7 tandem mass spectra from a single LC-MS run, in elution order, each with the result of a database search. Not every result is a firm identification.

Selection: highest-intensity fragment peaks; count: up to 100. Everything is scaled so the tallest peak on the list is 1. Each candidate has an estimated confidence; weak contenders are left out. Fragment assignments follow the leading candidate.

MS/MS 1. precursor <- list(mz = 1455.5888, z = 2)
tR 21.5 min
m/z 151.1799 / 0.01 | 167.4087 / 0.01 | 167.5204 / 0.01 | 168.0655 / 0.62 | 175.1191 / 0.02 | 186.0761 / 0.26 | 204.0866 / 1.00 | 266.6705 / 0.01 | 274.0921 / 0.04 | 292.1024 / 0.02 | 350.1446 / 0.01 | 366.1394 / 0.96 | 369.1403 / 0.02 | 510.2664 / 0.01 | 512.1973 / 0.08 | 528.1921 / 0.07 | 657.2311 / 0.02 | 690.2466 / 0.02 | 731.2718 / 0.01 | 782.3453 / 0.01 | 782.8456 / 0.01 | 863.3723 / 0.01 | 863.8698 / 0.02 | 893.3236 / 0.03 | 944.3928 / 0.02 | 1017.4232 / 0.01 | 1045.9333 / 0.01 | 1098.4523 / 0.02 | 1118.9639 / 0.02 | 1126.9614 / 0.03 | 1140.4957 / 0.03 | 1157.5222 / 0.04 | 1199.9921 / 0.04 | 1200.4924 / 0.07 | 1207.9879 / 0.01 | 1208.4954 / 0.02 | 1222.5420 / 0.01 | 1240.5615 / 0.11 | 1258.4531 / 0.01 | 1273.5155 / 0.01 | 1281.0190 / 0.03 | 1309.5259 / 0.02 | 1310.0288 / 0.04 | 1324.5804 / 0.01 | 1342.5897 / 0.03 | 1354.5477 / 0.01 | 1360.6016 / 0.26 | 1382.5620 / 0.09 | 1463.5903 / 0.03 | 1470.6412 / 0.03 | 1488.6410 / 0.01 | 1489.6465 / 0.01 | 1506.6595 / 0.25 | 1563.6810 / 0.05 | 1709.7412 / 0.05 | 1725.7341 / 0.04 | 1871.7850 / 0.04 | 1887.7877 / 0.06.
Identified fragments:
175.1191	y1
510.2664	y4
369.1403	b3-H2O
168.0655	oxonium HexNAc-2H2O
186.0761	oxonium HexNAc-H2O
204.0866	oxonium HexNAc
366.1394	oxonium HexHexNAc
512.1973	oxonium HexHexNAcFuc
528.1921	oxonium Hex2HexNAc
782.3453	Y2++
863.3723	Y3++
944.3928	Y4++
1157.5222	Y0
1360.6016	Y1
1506.6595	Y1+Fuc
1563.6810	Y2
1709.7412	Y2+Fuc
1725.7341	Y3
1887.7877	Y4
782.8456	Y2++ isotope
863.8698	Y3++ isotope
Best match: EEQFNSTFR, glycosylated (about 1753 Da of glycan, composition uncertain)
P(correct): 90%
Alternatives: n/a

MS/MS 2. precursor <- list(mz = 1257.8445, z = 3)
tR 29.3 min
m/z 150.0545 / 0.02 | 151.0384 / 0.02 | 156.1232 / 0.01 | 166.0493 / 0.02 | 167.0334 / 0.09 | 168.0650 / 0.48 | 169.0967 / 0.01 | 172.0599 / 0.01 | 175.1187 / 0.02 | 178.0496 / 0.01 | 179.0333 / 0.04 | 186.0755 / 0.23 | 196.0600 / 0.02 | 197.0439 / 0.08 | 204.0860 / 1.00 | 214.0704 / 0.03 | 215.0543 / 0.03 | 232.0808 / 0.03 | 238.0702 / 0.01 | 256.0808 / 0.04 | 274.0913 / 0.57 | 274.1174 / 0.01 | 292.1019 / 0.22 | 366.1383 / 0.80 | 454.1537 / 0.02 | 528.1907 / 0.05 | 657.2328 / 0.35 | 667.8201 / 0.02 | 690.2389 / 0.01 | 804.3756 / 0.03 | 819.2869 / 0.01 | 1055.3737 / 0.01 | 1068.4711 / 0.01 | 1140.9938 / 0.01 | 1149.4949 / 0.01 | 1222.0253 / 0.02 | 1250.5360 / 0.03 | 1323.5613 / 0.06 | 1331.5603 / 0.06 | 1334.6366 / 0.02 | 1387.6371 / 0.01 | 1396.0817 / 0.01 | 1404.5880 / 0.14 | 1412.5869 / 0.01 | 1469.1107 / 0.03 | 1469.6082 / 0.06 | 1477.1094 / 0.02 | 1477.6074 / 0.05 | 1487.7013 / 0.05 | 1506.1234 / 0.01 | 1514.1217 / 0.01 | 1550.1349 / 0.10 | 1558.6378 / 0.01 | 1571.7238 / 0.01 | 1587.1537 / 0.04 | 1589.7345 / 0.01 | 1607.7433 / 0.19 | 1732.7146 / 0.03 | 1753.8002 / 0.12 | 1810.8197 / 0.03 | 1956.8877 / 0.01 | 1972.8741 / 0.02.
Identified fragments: none
Best match: unknown

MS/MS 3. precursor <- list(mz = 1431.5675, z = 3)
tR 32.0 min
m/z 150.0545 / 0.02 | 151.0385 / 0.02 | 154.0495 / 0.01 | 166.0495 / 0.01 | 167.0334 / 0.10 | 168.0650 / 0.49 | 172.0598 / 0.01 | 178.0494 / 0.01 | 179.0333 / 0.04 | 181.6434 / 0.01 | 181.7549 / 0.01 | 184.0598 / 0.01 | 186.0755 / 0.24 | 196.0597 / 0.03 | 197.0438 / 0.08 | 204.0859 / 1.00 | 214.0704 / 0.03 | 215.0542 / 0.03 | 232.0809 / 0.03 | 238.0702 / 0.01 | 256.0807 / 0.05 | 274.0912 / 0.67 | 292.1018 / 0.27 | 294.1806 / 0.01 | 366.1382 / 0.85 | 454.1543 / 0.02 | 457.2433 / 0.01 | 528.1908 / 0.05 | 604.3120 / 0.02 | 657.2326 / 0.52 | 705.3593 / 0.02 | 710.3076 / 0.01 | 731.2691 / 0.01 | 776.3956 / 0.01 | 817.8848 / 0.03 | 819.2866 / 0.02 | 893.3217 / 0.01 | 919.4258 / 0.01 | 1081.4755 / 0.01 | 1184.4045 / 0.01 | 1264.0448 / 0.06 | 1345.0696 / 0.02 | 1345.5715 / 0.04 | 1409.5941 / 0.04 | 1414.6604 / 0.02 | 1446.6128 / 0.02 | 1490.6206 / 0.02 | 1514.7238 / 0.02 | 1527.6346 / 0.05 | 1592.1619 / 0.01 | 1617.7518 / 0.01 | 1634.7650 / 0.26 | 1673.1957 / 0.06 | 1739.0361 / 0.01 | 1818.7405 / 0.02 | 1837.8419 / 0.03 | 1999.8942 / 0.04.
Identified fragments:
294.1806	y2
457.2433	y3
604.3120	y4
705.3593	y5
776.3956	y6
710.3076	b7-NH3
168.0650	oxonium HexNAc-2H2O
186.0755	oxonium HexNAc-H2O
204.0859	oxonium HexNAc
274.0912	oxonium NeuAc-H2O
292.1018	oxonium NeuAc
366.1382	oxonium HexHexNAc
528.1908	oxonium Hex2HexNAc
657.2326	oxonium HexHexNAcNeuAc
817.8848	Y1++
919.4258	Y2++
1081.4755	Y4++
1634.7650	Y1
1837.8419	Y2
1999.8942	Y3
Best match: LNAENN(+2861.00)ATFYFK
P(correct): 90%
Alternatives: n/a

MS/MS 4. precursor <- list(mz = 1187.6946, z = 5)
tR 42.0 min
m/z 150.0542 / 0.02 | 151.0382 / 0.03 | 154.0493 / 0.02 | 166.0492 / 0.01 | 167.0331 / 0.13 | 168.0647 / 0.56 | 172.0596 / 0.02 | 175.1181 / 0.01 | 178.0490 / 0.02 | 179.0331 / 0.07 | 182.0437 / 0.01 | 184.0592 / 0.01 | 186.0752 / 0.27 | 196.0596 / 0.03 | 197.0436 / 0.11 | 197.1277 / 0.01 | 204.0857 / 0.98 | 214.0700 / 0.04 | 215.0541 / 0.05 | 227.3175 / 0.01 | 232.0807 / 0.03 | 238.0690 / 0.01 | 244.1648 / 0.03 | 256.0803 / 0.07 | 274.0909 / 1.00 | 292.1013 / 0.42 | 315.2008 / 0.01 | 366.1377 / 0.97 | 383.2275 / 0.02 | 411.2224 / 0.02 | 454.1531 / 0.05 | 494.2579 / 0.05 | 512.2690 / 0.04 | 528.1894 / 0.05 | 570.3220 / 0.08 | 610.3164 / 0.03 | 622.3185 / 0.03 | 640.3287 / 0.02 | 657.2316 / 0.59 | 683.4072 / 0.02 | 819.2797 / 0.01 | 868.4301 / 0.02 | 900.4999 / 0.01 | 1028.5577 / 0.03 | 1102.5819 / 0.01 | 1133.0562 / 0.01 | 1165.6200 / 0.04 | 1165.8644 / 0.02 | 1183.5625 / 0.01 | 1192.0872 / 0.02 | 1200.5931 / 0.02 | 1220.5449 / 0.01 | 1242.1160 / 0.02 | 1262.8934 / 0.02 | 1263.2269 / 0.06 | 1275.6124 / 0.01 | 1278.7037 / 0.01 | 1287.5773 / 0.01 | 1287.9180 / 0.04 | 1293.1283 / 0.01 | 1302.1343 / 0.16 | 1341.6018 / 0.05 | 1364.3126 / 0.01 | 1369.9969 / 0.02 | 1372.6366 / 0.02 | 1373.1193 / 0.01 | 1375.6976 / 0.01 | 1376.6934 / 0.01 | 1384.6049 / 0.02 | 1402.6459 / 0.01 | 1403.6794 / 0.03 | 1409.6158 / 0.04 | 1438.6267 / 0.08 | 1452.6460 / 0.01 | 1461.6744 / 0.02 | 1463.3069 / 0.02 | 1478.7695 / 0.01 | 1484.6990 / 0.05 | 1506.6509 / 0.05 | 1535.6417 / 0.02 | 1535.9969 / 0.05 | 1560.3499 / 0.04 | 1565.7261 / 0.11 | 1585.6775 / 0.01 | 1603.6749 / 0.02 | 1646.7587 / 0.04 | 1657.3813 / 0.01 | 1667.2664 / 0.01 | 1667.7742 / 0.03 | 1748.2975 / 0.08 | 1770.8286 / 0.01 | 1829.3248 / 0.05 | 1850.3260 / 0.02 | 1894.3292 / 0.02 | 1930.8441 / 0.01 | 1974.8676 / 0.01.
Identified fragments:
175.1181	y1
900.4999	y7
1028.5577	y8
1165.6200	y9
1278.7037	y10
1478.7695	y12
1372.6366	b12
168.0647	oxonium HexNAc-2H2O
186.0752	oxonium HexNAc-H2O
204.0857	oxonium HexNAc
274.0909	oxonium NeuAc-H2O
292.1013	oxonium NeuAc
366.1377	oxonium HexHexNAc
528.1894	oxonium Hex2HexNAc
657.2316	oxonium HexHexNAcNeuAc
868.4301	Y1+++
1200.5931	Y0++
1302.1343	Y1++
1403.6794	Y2++
1484.6990	Y3++
1565.7261	Y4++
1646.7587	Y5++
Best match: FNLTETSEAEIHQSFQHLLR, glycosylated (about 3534 Da of glycan, composition uncertain)
P(correct): 90%
Alternatives: n/a

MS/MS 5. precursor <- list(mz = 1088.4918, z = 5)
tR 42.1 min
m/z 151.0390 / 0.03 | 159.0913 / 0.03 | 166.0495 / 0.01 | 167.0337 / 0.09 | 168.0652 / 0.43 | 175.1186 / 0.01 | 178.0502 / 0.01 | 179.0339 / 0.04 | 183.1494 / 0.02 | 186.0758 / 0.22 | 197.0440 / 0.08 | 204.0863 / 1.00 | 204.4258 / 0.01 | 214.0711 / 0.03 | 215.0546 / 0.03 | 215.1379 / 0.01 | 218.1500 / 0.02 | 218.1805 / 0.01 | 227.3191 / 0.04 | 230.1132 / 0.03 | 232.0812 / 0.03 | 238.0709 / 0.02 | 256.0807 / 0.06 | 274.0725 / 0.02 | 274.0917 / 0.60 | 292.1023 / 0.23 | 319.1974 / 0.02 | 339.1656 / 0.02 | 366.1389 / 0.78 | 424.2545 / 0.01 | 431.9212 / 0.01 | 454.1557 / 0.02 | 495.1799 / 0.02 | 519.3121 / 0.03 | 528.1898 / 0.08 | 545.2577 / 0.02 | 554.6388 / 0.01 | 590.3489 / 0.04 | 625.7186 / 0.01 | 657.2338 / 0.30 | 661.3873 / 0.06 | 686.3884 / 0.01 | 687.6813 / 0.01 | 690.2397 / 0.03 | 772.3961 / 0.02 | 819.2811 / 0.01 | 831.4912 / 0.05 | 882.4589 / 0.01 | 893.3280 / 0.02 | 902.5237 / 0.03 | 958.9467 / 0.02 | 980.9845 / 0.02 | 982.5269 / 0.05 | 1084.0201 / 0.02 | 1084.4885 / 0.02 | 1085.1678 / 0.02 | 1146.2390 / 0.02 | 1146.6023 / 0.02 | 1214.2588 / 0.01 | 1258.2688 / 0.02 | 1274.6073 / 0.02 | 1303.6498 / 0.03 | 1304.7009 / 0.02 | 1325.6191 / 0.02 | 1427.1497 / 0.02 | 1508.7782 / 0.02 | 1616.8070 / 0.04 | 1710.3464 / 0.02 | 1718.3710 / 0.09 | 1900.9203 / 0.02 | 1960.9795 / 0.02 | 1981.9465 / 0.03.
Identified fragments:
218.1500	y2
319.1974	y3
519.3121	y5
590.3489	y6
661.3873	y7
831.4912	y9
902.5237	y10
686.3884	b6
168.0652	oxonium HexNAc-2H2O
186.0758	oxonium HexNAc-H2O
204.0863	oxonium HexNAc
274.0917	oxonium NeuAc-H2O
292.1023	oxonium NeuAc
366.1389	oxonium HexHexNAc
528.1898	oxonium Hex2HexNAc
657.2338	oxonium HexHexNAcNeuAc
1616.8070	Y0++
1718.3710	Y1++
1900.9203	Y3++
1981.9465	Y4++
215.1379	TL internal
230.1132	AAS internal
Best match: IQSPLFTLDANADIGN(+2204.77)GTTSANEAGIAASITAK via the M+1 peak
P(correct): 90%
Alternatives: n/a

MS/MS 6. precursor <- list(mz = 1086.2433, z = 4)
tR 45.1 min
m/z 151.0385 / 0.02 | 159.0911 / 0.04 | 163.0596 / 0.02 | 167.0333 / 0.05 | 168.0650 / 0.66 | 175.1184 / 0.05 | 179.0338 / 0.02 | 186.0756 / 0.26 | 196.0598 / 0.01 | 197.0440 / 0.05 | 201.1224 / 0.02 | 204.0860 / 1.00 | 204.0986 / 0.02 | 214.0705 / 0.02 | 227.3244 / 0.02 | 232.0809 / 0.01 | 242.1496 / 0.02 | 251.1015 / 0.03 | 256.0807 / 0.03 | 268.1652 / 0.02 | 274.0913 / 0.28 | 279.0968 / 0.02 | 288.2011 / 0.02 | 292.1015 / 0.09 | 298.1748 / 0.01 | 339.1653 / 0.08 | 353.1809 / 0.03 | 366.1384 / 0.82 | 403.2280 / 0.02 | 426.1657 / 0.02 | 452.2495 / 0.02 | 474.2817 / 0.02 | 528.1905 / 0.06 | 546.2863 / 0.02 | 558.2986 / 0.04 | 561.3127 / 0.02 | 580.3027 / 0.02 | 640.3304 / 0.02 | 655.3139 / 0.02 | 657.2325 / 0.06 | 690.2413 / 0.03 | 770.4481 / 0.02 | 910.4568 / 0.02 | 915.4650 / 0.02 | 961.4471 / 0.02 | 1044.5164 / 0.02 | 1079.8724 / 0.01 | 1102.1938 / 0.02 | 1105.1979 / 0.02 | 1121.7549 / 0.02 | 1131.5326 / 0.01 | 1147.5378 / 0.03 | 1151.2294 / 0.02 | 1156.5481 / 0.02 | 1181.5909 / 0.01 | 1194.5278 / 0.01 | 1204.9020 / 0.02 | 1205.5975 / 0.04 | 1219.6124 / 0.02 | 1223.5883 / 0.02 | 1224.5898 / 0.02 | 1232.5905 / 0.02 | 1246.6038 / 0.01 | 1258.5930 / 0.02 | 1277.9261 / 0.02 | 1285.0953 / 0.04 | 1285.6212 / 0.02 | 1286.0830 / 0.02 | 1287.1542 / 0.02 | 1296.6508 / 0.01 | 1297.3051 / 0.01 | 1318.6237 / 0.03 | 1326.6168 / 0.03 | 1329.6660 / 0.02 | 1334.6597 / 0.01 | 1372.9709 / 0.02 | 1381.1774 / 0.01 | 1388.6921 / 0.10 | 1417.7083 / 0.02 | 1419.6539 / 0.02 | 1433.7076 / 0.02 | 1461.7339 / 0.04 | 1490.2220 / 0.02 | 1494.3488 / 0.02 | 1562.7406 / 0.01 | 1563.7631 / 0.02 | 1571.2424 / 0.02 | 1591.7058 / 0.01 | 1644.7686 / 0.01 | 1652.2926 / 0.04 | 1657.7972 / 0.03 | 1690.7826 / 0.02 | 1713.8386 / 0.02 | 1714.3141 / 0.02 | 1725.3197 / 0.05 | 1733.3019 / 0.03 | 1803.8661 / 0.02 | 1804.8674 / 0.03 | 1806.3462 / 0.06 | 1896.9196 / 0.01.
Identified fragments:
175.1184	y1
403.2280	y3
655.3139	y5
915.4650	y7
1044.5164	y8
1131.5326	y9
1232.5905	y10
1690.7826	y14
1803.8661	y15
201.1224	b2
770.4481	b7
640.3304	b6-NH3
168.0650	oxonium HexNAc-2H2O
186.0756	oxonium HexNAc-H2O
204.0860	oxonium HexNAc
366.1384	oxonium HexHexNAc
528.1905	oxonium Hex2HexNAc
1287.1542	Y0++
1388.6921	Y1++
1461.7339	Y1+Fuc++
1490.2220	Y2++
1571.2424	Y3++
1652.2926	Y4++
1733.3019	Y5++
1804.8674	y15 isotope
Best match: VTQNLTLIEESLTSEFIHDIDR with an N-glycan of about 1769 Da, composition not settled
P(correct): 90%
Alternatives: n/a

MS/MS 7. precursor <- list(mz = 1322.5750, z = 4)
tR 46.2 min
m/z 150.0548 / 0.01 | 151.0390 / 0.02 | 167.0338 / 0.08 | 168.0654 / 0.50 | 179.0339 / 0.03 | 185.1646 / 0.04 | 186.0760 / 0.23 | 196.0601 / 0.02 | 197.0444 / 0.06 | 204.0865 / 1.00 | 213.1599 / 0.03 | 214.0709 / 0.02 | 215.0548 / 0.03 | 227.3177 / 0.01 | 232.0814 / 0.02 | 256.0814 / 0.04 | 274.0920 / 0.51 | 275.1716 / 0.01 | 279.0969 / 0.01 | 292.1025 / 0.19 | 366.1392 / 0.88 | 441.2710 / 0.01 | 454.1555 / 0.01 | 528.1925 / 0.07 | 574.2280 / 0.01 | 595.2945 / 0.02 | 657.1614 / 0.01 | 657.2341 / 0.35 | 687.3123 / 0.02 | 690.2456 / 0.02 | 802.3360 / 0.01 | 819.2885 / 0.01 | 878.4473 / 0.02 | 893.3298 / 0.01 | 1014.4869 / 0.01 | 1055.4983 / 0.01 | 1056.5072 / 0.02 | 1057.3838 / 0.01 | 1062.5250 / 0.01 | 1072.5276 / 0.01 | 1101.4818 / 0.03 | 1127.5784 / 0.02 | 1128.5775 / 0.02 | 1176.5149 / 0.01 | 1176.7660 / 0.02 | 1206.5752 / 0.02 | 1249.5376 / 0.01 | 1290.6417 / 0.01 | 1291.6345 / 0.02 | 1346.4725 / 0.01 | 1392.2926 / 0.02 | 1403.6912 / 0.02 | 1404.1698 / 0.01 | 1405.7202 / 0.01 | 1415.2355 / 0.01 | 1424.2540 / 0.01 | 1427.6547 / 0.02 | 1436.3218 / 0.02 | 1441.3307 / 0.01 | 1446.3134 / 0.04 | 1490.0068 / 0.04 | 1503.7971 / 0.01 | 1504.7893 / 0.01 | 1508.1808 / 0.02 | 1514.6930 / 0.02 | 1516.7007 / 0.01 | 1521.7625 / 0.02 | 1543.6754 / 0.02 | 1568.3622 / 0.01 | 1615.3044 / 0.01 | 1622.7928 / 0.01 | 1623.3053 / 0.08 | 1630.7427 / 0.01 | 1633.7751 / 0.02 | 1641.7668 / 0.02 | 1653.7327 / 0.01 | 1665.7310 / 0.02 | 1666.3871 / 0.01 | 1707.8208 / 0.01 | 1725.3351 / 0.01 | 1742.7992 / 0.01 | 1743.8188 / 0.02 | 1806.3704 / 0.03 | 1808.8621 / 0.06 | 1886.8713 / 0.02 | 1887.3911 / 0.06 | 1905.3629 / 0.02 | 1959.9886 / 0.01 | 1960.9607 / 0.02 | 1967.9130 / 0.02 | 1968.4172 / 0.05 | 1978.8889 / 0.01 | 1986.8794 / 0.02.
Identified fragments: none
Best match: unidentified

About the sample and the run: Conditions of this sample: material: plasma. Peptides were produced with trypsin as the protease. Fragmentation by HCD.